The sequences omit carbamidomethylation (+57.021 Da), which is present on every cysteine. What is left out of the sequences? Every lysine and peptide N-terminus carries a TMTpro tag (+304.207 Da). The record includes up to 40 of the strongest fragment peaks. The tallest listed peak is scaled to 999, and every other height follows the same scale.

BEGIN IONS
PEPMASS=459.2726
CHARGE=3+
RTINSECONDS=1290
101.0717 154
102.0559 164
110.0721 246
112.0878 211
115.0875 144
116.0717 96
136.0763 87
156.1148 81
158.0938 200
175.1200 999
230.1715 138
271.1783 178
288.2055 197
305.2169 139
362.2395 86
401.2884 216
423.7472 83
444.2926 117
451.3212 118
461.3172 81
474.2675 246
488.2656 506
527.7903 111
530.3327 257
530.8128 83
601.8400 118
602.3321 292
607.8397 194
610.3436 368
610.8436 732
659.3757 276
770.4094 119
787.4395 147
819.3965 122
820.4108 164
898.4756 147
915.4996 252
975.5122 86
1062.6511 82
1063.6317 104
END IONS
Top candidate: RQQEEILR (0.99)
PTMs: only the fixed ones
Calculated mass: 1374.7904 Da
Precursor error: +4.0 ppm
Matched intensity: 54%
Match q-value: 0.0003
From protein: GRB10-interacting GYF protein 2 (Gigyf2, Q6Y7W8)
Location: 764-771
Protein's organism: Mus musculus
Observed mass: 1374.796 Da
Ion assignments:
175.1200  y1
288.2055  y2
401.2884  y3
530.3327  y4
659.3757  y5
787.4395  y6
915.4996  y7
461.3172  b1
423.7472  b4^2+
975.5122  b5
488.2656  b5^2+
158.0938  y1-17
271.1783  y2-17
770.4094  y6-17
898.4756  y7-17
101.0717  imm(Q)
102.0559  imm(E)
112.0878  imm(R-17)
305.2169  cleaved tag

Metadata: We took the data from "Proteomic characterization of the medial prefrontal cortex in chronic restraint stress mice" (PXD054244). Organism of origin: Mus musculus. Conditions of this sample: material: medial prefrontal cortex. The proteins had been digested by trypsin. The mass spectrometer was Orbitrap Fusion Lumos.